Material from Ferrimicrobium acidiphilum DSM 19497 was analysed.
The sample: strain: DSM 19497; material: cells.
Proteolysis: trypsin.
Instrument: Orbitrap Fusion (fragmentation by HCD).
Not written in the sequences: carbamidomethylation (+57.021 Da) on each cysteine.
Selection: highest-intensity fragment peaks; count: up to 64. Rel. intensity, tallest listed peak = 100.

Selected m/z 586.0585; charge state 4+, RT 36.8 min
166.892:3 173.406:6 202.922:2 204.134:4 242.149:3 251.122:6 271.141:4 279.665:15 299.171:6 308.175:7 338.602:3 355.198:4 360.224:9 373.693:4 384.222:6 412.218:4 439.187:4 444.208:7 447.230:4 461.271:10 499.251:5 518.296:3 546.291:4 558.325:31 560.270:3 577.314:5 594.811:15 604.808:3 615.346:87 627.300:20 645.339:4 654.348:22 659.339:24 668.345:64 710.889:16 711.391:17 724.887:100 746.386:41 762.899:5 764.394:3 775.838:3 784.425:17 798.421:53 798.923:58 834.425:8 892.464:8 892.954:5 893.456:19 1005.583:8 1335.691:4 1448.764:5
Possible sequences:
* AGLSDPHRPIGSFLFMGPTGVGK (confidence 99%)
Mods: none
Precursor error: +0.0 ppm
From protein: Chaperone protein ClpB (clpB, A0A0D8FVV8)
Residues: 580-602
Protein's organism: Ferrimicrobium acidiphilum
Residues the ladder does not order: A1-L3, S4-D5, P6-R8, P9-S12, G20-V21, G22-K23
Ions assigned: 204.134 is y2, 242.149 is b3, 279.665 is y6++, 299.171 is y7-H2O++, 308.175 is y7++, 355.198 is int. PIGS, 360.224 is y4, 373.693 is y8++, 412.218 is int. PTGVG, 444.208 is b5, 447.230 is y9++, 461.271 is y5, 558.325 is y6, 577.314 is y11++, 594.811 is b12++, 615.346 is y7, 659.339 is b13-H2O++, 668.345 is b13++, 724.887 is b14++, 746.386 is y8, 798.421 is b15++, 798.923 is b15++ 13C, 834.425 is b8, 893.456 is y9, 1335.691 is b13, 1448.764 is b14